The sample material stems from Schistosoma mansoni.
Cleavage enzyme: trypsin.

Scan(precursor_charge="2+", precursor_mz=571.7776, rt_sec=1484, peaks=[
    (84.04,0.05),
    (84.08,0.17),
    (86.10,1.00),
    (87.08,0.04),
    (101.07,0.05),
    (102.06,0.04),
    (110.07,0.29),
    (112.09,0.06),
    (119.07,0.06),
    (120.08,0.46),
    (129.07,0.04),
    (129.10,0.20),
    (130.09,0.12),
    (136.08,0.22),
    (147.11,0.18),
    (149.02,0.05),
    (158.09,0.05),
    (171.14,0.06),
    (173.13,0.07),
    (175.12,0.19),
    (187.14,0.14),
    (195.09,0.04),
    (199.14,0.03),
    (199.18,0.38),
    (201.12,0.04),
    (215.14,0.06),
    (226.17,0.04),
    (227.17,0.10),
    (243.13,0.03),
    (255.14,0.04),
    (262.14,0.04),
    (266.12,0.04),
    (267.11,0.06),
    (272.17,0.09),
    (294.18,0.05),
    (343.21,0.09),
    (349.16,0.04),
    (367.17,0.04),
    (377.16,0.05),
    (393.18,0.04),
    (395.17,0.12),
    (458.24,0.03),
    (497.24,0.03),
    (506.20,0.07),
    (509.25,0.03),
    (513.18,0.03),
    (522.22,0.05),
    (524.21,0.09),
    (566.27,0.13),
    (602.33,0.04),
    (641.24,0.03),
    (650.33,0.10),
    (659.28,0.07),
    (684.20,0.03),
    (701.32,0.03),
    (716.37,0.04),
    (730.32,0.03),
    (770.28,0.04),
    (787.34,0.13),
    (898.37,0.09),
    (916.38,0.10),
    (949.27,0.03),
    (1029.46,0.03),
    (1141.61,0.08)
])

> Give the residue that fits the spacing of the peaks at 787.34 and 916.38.
Subtraction gives 129.04, which matches the residue mass of glutamate (E) (129.04).

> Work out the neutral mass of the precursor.
From (m/z − 1.00728) × 2 we get 1141.541 Da.

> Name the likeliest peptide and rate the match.
  LLEGAHEMDK 99%

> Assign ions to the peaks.
y1 = 147.11, y2 = 262.14, y3 = 393.18, y4 = 522.22, y5 = 659.28, y6 = 730.32, y7 = 787.34, y8 = 916.38, y9 = 1029.46, b2 = 227.17, y1-H2O = 129.10, y1-NH3 = 130.09, y8-H2O = 898.37, a2 = 199.18, internal GA-CO = 101.07, internal GA = 129.07, internal LE-CO = 215.14, internal LE = 243.13, internal GAH = 266.12, internal HE = 267.11, internal EGAH = 395.17, internal HEMD = 513.18, E-H2O immonium = 84.04, K-NH3 immonium = 84.08, L/I immonium = 86.10, E immonium = 102.06, H immonium = 110.07

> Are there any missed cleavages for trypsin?
Zero.

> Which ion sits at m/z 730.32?
m/z 730.32 is labelled y6, which refers to the last 6 residues (AHEMDK), charge 1+.

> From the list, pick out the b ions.
b2.

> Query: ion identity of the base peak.
The peak at m/z 86.10 belongs to L/I immonium, i.e. the immonium ion of leucine or isoleucine.